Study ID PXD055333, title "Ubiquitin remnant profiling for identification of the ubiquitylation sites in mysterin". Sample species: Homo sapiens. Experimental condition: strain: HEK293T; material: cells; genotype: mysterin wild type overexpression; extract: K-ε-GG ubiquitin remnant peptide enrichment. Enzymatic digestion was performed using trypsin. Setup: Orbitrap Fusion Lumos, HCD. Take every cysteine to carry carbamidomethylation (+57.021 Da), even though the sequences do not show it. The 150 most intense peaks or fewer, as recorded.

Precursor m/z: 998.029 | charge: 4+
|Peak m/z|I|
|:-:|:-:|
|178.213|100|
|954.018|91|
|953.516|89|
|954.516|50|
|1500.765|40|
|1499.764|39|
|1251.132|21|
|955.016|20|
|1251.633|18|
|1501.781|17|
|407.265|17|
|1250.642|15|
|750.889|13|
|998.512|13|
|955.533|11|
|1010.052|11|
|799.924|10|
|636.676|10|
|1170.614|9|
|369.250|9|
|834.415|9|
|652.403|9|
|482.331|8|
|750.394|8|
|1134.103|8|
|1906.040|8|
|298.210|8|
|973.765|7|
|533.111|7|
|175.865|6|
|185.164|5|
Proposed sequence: LIAALSTPSQQVQESVASCLPPLVPAIK(+114.04)EDAGGMIQR, 60%
Peaks accounted for: 298.210 = b3; 369.250 = b4; 407.265 = internal-PPLV; 482.331 = b5; 652.403 = b7-18; 750.394 = y13^2; 750.889 = y13^2 iso1; 799.924 = y14^2; 953.516 = y17^2; 954.018 = y17^2 iso1; 954.516 = y17^2 iso2; 955.016 = y17^2 iso3; 1010.052 = y18^2; 1499.764 = y13; 1500.765 = y13 iso1; 1501.781 = y13 iso2; 1906.040 = y17